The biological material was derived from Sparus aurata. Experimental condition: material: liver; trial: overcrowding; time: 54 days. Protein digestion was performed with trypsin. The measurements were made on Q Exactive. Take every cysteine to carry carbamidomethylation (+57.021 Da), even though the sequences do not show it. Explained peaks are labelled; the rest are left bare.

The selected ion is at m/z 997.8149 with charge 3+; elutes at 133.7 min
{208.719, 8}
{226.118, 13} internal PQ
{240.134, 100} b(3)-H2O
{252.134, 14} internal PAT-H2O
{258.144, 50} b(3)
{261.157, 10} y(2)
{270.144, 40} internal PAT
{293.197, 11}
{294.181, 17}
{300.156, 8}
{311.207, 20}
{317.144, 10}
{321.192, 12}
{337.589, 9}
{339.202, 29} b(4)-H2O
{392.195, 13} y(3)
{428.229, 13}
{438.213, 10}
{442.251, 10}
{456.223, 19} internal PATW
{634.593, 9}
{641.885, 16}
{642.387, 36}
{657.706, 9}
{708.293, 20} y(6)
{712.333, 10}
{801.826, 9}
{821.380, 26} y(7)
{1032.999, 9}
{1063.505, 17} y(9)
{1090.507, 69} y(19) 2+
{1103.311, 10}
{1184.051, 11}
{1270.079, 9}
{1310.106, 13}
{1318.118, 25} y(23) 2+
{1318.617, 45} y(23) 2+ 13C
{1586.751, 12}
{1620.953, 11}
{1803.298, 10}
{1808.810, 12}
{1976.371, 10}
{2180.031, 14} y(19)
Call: GLSVPATWPQFTSSGHQFLEINSDMNK
Est. probability: 90%
Precursor mass error: -0.1 ppm; Matched intensity: 61%; Backbone bonds with an ion: 8 of 26; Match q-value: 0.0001; Taxon: Sparus aurata; Observed mass: 2990.423 Da; Stretches of unproven order: G1-S3, P5-W8, P9-F18, L19-E20, N22-D24, N26-K27